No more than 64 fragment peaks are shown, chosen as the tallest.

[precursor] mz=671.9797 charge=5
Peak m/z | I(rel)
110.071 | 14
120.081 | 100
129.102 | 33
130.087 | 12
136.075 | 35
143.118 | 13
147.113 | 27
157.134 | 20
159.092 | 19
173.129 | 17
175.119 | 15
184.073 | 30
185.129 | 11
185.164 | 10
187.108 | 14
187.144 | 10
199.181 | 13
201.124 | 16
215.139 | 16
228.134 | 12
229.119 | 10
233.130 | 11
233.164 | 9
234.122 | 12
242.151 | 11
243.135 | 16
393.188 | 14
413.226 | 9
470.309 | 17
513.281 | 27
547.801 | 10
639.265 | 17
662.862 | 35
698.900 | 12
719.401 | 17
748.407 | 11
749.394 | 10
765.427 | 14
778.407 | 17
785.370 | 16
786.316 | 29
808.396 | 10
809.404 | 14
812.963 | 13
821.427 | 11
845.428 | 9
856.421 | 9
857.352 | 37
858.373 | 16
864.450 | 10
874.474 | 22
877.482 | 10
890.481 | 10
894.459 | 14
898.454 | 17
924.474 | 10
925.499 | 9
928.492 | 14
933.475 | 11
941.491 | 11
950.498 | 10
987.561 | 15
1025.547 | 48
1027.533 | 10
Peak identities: 120.08 imm(F) | 662.86 y11^2 | 136.08 imm(Y) | 157.13 a2 | 719.40 y12^2 | 175.12 y1 | 110.07 imm(H) | 185.13 b2 | 890.48 y15^2 | 413.23 y3
Rank 1: AIQFYLEFKPLLLNDLLMVLSPRLDHTR [0.90]
Formula: C157H251N39O40S; Calculated mass: 3354.8526 Da; Precursor error: +2.8 ppm; Intensity explained: 24%; Bonds covered: 6 of 27; Precursor neutral mass: 3354.862 Da

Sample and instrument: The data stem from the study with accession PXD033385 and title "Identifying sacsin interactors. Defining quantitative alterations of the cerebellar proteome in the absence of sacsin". The study covers Homo sapiens and Mus musculus. The study asks what sacsin, the protein lost in the neurodegenerative ataxia ARSACS, does in neurons. Endogenous sacsin was immunoprecipitated from SH-SY5Y cells differentiated into neurons, with SACS knockout cells as the negative control, to find its interactors. Label-free proteomics compared cerebella of 5-month-old Sacs knockout and wild-type mice (3 each, each injected twice). Sample conditions: strain: C57BL/6; material: cerebellum; genotype: wild type; extract: whole tissue lysate (8 M urea); method: Orbitrap Exploris 480. Digested with trypsin. Tandem mass spectra were obtained by HCD.